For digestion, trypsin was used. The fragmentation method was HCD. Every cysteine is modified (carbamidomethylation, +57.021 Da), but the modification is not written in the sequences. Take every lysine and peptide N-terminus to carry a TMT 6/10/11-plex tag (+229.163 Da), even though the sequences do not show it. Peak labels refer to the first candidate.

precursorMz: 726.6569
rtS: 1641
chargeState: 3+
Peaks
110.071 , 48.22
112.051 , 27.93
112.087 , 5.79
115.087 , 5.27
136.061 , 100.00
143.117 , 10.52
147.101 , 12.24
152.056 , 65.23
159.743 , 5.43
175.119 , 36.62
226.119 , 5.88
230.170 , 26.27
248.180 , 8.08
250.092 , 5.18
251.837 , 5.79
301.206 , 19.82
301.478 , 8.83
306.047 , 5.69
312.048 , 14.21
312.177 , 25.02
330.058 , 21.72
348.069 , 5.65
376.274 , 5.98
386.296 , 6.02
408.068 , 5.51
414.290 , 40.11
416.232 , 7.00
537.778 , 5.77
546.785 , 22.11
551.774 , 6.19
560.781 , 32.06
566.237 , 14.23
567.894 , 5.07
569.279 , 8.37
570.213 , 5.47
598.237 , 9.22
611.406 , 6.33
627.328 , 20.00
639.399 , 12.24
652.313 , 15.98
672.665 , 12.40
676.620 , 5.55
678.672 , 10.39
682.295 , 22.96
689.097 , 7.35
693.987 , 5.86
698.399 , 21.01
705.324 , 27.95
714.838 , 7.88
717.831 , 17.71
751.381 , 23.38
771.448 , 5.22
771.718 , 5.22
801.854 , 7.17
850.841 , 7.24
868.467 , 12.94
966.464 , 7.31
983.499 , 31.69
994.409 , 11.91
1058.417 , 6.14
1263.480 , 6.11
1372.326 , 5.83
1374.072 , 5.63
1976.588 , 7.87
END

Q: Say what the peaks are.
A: [(175.119, "y1"), (312.177, "y2"), (569.279, "y4"), (1058.417, "y7"), (598.237, "y8++"), (301.206, "b1"), (414.290, "b2"), (639.399, "b4"), (868.467, "b6"), (983.499, "b7"), (560.781, "b8++"), (682.295, "b9++"), (652.313, "y5-CH4SO"), (751.381, "y6-CH4SO"), (994.409, "y7-CH4SO"), (566.237, "y8-CH4SO++"), (966.464, "b7-NH3"), (551.774, "b8-H2O++"), (386.296, "a2"), (611.406, "a4"), (705.324, "parent-CH4SO+++"), (570.213, "int PQNDD"), (110.071, "imm H"), (112.087, "imm R-NH3"), (230.170, "intact tag")]

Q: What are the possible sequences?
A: ALPQNDDHY(+79.97)VM(+15.99)QEHR - 0.99

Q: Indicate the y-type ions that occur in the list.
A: y1, y2, y4, y7 and y8.

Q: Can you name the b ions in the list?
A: b1, b2, b4, b6, b7, b8 and b9.

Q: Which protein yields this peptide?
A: Activated CDC42 kinase 1 (TNK2, Q07912), residues 276 to 290.

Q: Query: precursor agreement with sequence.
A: The theoretical m/z is 726.6594, which gives an error of -3.5 ppm.